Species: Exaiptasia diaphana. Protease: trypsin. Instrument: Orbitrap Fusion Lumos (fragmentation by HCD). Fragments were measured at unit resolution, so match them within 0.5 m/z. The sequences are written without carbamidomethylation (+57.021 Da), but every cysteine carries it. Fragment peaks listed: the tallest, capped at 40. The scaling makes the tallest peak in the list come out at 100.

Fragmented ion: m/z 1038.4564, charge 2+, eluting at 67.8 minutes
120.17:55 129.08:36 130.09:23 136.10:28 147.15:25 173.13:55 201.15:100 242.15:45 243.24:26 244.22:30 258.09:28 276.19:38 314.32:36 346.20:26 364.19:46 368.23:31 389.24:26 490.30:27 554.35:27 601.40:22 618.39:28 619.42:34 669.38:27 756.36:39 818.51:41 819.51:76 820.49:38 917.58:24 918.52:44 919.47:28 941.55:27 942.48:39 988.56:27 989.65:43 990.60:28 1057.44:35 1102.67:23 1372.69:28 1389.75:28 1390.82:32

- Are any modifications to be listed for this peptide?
  Negative.

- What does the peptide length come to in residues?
  Number of residues: 17.

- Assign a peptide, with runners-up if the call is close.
  1. FTDINLSDLDWSDYDEK, 99%

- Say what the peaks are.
  129.08	y(1)-H2O
136.10	Y immonium
147.15	y(1)
258.09	y(2)-H2O
276.19	y(2)
346.20	b(3)-H2O
364.19	b(3)
554.35	y(4)
669.38	y(5)
756.36	y(6)
942.48	y(7)
1057.44	y(8)
1372.69	y(11)
1389.75	b(12)-H2O

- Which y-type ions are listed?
  y1, y2, y4, y5, y6, y7, y8 and y11.

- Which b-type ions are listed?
  b3.

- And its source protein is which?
  Uncharacterized protein (A0A913WPV5), residues 127 to 143.

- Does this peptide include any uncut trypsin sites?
  No.